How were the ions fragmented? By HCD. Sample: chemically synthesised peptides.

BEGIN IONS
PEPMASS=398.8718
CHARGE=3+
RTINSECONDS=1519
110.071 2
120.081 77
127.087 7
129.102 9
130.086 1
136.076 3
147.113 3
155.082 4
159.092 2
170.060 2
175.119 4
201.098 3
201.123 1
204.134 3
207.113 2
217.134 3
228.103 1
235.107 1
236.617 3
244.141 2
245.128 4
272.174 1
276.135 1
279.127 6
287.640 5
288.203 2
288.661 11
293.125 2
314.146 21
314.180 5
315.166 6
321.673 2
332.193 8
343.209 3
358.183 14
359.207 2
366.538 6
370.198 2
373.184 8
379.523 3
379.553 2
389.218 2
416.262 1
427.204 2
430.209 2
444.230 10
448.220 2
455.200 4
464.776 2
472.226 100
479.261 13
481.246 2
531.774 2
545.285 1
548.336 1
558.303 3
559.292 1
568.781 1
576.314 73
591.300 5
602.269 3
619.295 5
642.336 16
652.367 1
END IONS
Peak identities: 120.08: immonium F, 129.10: y1-H2O+, 130.09: y1-NH3+, 147.11: y1+, 204.13: y2+, 217.13: int. FP-CO, 228.10: b4-NH3++, 236.62: b4++, 244.14: b2+, 245.13: int. FP, 276.14: int. FQ, 288.66: y5++, 314.18: y3-H2O+, 315.17: y3-NH3+, 332.19: y3+, 358.18: b3+, 373.18: int. PFQ, 430.21: int. PFQG, 444.23: a4+, 455.20: b4-NH3+, 472.23: b4+, 479.26: y4+, 559.29: y5-NH3+, 576.31: y5+, 591.30: a5+, 602.27: b5-NH3+, 619.30: b5+
Assignment: RSNNFPFQGK [0.99]
PTMs: none; Formula: C53H79N17O15; Monoisotopic mass: 1193.5942 Da; Precursor mass error: -0.5 ppm; Intensity explained: 75%; Backbone bonds with an ion: 8 of 9; Measured neutral mass: 1193.594 Da; Order not shown by the fragments: R1-S2